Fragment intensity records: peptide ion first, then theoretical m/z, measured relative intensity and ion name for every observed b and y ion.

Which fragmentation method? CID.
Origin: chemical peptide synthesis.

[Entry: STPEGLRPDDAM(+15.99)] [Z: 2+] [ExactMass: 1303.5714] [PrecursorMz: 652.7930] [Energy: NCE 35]
	(558.753,100) [y10++]
	(564.197,8) [y5]
	(609.277,1) [y11++]
	(720.298,5) [y6]
	(741.389,9) [b7]
	(890.404,3) [y8]
	(1068.496,1) [b10]
	(1116.499,4) [y10]
	(1139.533,2) [b11]

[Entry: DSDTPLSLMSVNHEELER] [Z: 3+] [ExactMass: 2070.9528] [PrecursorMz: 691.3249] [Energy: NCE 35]
	(419.141,11) [b4]
	(556.770,2) [y9++]
	(622.290,3) [y10++]
	(722.348,7) [y12++]
	(778.891,4) [y13++]
	(827.417,100) [y14++]
	(829.394,1) [b8]
	(877.941,18) [y15++]
	(926.433,9) [y7]
	(935.454,34) [y16++]

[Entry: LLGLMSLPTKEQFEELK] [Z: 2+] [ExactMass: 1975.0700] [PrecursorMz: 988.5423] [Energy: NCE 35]
	(284.197,3) [b3]
	(389.239,1) [y3]
	(397.281,3) [b4]
	(518.282,6) [y4]
	(525.777,3) [y8++]
	(528.321,4) [b5]
	(592.341,1) [b11++]
	(615.353,12) [b6]
	(624.827,7) [y10++]
	(656.371,4) [b12++]
	(665.350,7) [y5]
	(681.369,7) [y11++]
	(724.885,6) [y12++]
	(728.438,18) [b7]
	(729.905,7) [b13++]
	(790.405,18) [y13++]
	(793.409,7) [y6]
	(794.426,15) [b14++]
	(825.490,9) [b8]
	(846.948,9) [y14++]
	(858.948,13) [b15++]
	(875.458,32) [y15++]
	(915.490,47) [b16++]
	(922.452,24) [y7]
	(926.538,10) [b9]
	(932.000,16) [y16++]
	(1050.547,6) [y8]
	(1054.633,3) [b10]
	(1151.594,10) [y9]
	(1183.676,6) [b11]
	(1248.647,100) [y10]
	(1311.734,3) [b12]
	(1361.731,19) [y11]
	(1448.763,22) [y12]
	(1458.802,6) [b13]
	(1579.804,7) [y13]
	(1587.845,6) [b14]
	(1716.888,13) [b15]
	(1749.909,3) [y15]
	(1829.972,6) [b16]

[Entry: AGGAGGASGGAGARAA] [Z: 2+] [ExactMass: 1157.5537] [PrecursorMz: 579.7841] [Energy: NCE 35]
	(186.087,4) [b3]
	(257.124,15) [b4]
	(314.146,12) [b5]
	(315.670,2) [y8++]
	(317.193,22) [y3]
	(359.186,1) [y9++]
	(371.167,9) [b6]
	(388.230,8) [y4]
	(394.704,1) [y10++]
	(423.215,3) [y11++]
	(442.204,13) [b7]
	(445.252,49) [y5]
	(451.726,10) [y12++]
	(487.244,20) [y13++]
	(499.742,56) [b14++]
	(516.289,78) [y6]
	(529.237,20) [b8]
	(535.260,72) [b15++]
	(544.266,21) [y15++]
	(573.310,36) [y7]
	(630.332,73) [y8]
	(643.279,3) [b10]
	(714.317,12) [b11]
	(717.364,100) [y9]
	(771.338,6) [b12]
	(788.401,29) [y10]
	(842.375,12) [b13]
	(845.422,44) [y11]
	(902.444,66) [y12]
	(998.476,4) [b14]
	(1030.502,3) [y14]

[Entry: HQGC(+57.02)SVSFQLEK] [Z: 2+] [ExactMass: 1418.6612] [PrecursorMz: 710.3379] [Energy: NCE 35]
	(266.125,15) [b2]
	(276.155,4) [y2]
	(389.239,7) [y3]
	(469.253,2) [y8++]
	(483.177,3) [b4]
	(516.222,2) [b9++]
	(517.298,6) [y4]
	(549.268,1) [y9++]
	(570.209,2) [b5]
	(572.764,3) [b10++]
	(641.808,16) [y11++]
	(664.366,11) [y5]
	(669.277,11) [b6]
	(751.398,34) [y6]
	(756.309,5) [b7]
	(850.467,7) [y7]
	(903.378,7) [b8]
	(937.499,13) [y8]
	(1031.436,17) [b9]
	(1097.530,10) [y9]
	(1144.520,14) [b10]
	(1154.551,100) [y10]
	(1273.563,17) [b11]
	(1282.610,15) [y11]

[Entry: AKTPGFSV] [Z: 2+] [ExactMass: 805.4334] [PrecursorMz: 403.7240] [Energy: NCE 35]
	(118.086,4) [y1]
	(200.139,55) [b2]
	(205.118,34) [y2]
	(301.187,27) [b3]
	(345.184,16) [b7++]
	(352.187,3) [y3]
	(368.205,3) [y7++]
	(398.240,2) [b4]
	(409.208,1) [y4]
	(455.261,2) [b5]
	(506.261,49) [y5]
	(602.330,22) [b6]
	(607.309,100) [y6]
	(689.362,30) [b7]
	(735.404,12) [y7]

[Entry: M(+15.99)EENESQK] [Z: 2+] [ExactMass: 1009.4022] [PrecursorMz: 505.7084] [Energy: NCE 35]
	(147.113,12) [y1]
	(277.085,35) [b2]
	(362.203,42) [y3]
	(367.669,8) [y6++]
	(406.128,50) [b3]
	(491.246,46) [y4]
	(520.171,12) [b4]
	(605.289,62) [y5]
	(649.213,50) [b5]
	(734.332,100) [y6]
	(736.245,15) [b6]
	(863.374,15) [y7]
	(864.304,23) [b7]